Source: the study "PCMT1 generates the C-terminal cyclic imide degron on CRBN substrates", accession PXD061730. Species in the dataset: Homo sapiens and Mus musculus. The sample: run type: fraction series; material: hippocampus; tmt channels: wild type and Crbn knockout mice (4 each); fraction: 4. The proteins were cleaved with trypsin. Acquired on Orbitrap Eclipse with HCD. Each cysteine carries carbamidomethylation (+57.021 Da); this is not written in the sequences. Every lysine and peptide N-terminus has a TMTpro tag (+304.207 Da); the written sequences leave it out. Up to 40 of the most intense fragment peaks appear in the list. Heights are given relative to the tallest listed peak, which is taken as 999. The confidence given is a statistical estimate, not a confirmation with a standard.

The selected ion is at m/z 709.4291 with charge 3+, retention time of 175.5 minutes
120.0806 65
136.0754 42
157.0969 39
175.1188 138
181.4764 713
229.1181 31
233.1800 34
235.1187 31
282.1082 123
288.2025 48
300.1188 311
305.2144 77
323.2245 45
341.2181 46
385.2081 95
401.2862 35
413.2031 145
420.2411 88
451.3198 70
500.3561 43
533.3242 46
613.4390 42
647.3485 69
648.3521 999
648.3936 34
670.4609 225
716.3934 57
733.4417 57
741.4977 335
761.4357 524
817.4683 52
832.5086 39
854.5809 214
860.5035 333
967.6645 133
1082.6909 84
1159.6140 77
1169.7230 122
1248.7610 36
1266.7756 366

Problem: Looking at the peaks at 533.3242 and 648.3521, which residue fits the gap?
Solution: The gap comes to 115.0279. The residue that fits is aspartate (D), residue mass 115.0269.

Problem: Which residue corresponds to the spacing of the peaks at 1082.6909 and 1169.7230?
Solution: The match is serine (S): gap 87.0321, residue mass 87.0320.

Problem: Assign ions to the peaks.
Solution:
m/z 175.1188: y1
m/z 229.1181: internal LD
m/z 282.1082: internal PSD-H2O
m/z 288.2025: y2
m/z 300.1188: internal PSD
m/z 305.2144: whole tag
m/z 341.2181: internal AGLV
m/z 401.2862: y3
m/z 413.2031: internal PSDI
m/z 420.2411: b1
m/z 500.3561: y4
m/z 533.3242: b2
m/z 613.4390: y5
m/z 648.3521: b3
m/z 670.4609: y6
m/z 733.4417: a4
m/z 741.4977: y7
m/z 761.4357: b4
m/z 832.5086: a5
m/z 854.5809: y8
m/z 860.5035: b5
m/z 967.6645: y9
m/z 1082.6909: y10
m/z 1159.6140: b8
m/z 1169.7230: y11
m/z 1248.7610: y12-H2O
m/z 1266.7756: y12

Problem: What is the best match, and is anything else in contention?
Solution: DLDIVPSDIIAGLVLLR
Certainty: very high, 99%
Also possible: n/a